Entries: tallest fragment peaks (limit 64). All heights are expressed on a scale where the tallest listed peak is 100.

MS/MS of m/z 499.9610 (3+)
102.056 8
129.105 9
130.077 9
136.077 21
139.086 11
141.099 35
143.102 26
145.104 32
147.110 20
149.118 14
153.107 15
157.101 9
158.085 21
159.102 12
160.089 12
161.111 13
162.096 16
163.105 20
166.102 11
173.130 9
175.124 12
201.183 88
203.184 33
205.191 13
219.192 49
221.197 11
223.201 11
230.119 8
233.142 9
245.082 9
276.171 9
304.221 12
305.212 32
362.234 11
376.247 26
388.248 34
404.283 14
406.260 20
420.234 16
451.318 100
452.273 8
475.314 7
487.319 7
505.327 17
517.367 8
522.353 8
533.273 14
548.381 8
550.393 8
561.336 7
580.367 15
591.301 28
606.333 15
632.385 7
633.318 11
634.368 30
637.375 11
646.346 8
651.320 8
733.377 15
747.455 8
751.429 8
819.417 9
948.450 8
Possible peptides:
1. (itraq8)-TVEINGEK(itraq8): firm, 99%
Elemental formula: C51[13C]14H112N16[15N]2O21
Mass error: -3.2 ppm
Assignments: 102.056 = E immonium; 305.212 = tag ion; 406.260 = b(1); 451.318 = y(1); 487.319 = b(2)-H2O; 505.327 = b(2); 580.367 = y(2); 634.368 = b(3); 637.375 = y(3); 747.455 = b(4); 751.429 = y(4)

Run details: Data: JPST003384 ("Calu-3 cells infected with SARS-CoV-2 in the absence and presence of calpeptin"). Organism(s): Homo sapiens. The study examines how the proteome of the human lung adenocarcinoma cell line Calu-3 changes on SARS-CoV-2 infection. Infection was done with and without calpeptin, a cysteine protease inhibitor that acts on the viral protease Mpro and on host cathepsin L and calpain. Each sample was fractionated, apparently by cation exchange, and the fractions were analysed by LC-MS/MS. The sample: strain: Calu-3; material: cells. Protein digestion was performed with trypsin. Tandem mass spectra were obtained on TripleTOF 5600.